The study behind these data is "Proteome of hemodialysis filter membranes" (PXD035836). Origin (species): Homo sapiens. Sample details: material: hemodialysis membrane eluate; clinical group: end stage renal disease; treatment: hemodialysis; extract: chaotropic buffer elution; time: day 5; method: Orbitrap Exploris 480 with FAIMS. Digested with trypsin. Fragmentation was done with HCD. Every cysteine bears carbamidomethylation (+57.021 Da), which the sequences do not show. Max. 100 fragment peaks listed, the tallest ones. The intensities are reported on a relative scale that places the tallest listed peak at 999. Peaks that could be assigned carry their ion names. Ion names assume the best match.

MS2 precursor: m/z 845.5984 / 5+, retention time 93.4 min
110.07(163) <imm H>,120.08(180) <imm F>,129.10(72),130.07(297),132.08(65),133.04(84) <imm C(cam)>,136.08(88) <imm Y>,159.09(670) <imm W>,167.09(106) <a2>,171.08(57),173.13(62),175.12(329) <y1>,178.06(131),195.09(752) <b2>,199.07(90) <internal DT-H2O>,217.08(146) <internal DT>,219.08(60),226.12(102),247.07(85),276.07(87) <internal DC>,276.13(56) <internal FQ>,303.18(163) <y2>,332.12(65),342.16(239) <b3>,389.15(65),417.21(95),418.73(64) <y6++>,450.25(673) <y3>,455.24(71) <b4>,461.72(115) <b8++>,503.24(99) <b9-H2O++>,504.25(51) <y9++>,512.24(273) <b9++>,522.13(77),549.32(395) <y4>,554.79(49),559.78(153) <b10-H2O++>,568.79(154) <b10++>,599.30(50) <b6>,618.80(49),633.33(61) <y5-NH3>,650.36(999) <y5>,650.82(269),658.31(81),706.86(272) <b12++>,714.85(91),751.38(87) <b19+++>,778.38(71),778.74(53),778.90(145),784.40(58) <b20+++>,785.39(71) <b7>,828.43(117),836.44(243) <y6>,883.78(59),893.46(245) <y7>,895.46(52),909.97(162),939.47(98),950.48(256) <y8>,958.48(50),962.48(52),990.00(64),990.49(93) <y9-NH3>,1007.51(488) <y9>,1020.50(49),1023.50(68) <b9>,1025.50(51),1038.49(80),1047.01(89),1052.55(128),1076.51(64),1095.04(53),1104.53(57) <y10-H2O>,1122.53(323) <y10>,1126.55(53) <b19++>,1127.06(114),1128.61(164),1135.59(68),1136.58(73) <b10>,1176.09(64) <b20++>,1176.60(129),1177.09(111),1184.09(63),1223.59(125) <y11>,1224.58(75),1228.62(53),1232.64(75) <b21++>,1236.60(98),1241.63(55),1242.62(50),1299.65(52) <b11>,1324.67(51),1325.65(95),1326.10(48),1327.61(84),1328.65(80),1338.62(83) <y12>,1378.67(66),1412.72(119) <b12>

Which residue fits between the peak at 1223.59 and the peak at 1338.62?
The interval measures 115.03 and matches aspartate (D), residue mass 115.03.

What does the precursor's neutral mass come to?
Mass (neutral) 4222.956 Da, computed as (m/z − 1.00728) × 5.

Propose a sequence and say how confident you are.
GHFLSGWHTIYLPDCRPLTVLCDM(+15.99)DTDGGGWTVFQR (very strong, 99%)

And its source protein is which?
Ficolin-2 (FCN2, Q15485), residues 112 to 147.

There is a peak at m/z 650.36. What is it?
The signal at m/z 650.36 corresponds to y5, namely the last 5 residues (TVFQR), charge 1+.

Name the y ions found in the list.
y1, y2, y3, y4, y5, y6, y7, y8, y9, y10, y11 and y12.

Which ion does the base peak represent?
The peak at m/z 650.36 is y5: the last 5 residues (TVFQR), charge 1+.